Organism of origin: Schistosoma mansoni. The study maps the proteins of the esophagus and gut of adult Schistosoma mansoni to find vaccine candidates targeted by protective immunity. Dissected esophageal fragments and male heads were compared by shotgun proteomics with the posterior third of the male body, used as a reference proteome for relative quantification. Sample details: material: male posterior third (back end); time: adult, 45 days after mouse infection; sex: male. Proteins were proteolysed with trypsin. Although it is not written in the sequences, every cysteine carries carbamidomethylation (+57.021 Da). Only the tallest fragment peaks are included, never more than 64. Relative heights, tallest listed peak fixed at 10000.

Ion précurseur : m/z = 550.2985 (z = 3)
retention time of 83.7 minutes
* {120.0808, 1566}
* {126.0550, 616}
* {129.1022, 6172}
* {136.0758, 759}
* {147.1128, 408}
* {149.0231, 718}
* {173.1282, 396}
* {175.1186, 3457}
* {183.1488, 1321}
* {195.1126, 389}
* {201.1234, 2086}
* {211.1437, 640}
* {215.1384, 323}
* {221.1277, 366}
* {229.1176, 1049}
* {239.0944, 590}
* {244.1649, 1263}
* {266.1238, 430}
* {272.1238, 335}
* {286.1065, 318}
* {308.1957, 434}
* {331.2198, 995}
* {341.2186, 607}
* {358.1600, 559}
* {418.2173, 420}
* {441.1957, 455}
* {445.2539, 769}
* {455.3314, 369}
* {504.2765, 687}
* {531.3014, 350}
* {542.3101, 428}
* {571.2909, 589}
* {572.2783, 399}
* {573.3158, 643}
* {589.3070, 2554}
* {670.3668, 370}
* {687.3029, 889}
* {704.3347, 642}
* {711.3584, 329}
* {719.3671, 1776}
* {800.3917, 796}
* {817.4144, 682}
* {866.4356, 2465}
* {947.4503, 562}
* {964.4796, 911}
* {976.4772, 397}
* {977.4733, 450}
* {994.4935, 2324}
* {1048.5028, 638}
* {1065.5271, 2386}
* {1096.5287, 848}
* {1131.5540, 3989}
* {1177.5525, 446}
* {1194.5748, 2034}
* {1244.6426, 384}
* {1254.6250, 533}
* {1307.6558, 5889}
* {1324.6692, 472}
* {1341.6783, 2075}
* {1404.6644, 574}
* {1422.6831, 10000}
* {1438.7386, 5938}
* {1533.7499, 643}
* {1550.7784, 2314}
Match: IPPPIHQFSQTLDR (0.99)
Elemental formula: C75H117N21O21; Precursor error: +0.2 ppm; Backbone bonds with an ion: 9 of 13; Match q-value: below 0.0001; Organism: Schistosoma mansoni
Annotation:
1438.74 y12
1131.55 y9
175.12 y1
866.44 y7
994.49 y8
1341.68 y11
719.37 y6
120.08 F immonium
183.15 a2
445.25 internal PPIH
504.28 y4
573.32 internal PPIHQ
211.14 b2
1324.67 y11-NH3
977.47 y8-NH3
308.20 b3
542.31 internal PPPIH
976.48 y8-H2O
1244.64 y10
670.37 internal PPPIHQ
711.36 y12-NH3^2+
Apparently also in the isolation window: VKDLETFLDEERR, charge 3, m/z 550.62; its peaks: y2 331.22, y4 589.31, y5 704.33, y6 817.41, y7 964.48, y8 1065.53, y9 1194.57, y10 1307.66, y11 1422.68, y12 1550.78